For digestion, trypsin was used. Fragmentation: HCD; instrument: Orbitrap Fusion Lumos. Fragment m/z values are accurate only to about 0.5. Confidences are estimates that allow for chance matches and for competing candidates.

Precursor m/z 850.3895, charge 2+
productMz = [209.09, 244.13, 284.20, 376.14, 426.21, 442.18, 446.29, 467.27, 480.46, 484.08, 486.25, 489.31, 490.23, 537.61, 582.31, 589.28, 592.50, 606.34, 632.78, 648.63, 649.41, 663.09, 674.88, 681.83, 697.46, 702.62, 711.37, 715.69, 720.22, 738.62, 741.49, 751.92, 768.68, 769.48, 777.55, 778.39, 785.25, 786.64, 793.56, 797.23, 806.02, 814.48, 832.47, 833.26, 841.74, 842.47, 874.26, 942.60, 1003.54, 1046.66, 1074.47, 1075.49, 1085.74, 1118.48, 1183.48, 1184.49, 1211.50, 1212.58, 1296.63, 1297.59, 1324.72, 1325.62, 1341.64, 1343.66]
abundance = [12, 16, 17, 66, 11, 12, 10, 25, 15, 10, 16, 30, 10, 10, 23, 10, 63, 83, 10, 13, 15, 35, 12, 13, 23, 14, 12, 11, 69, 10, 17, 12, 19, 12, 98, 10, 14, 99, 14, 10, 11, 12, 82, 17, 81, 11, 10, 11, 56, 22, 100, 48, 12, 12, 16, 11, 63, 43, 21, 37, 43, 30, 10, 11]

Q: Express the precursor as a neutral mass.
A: 1698.764 Da; that is (m/z − 1.00728) times 2.

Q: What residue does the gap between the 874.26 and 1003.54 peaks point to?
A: A gap of 129.28 fits glutamate (E), residue mass 129.04.

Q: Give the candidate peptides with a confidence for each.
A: YFRDEYEAHINDK
Chance of being right: 0.99

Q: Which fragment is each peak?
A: 1074.47 -> b8+ | 777.55 -> b12++ | 606.34 -> b9++ | 841.74 -> precursor-H2O++ | 376.14 -> y3+ | 1211.50 -> b9+ | 1003.54 -> b7+ | 1075.49 -> b8+ isotope | 1212.58 -> b9+ isotope | 1324.72 -> b10+ | 663.09 -> b10++ | 1325.62 -> b10+ isotope | 489.31 -> y4+ | 467.27 -> b3+ | 582.31 -> b4+ | 697.46 -> y6+ | 244.13 -> y2-H2O+ | 1118.48 -> y9+ | 711.37 -> b5+ | 874.26 -> b6+ | 490.23 -> y4+ isotope

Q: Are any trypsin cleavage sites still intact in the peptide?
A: 1: after R3.

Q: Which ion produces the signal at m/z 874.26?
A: Ion: b6+. m/z: 874.26. Corresponds to the first 6 residues (YFRDEY), charge 1+.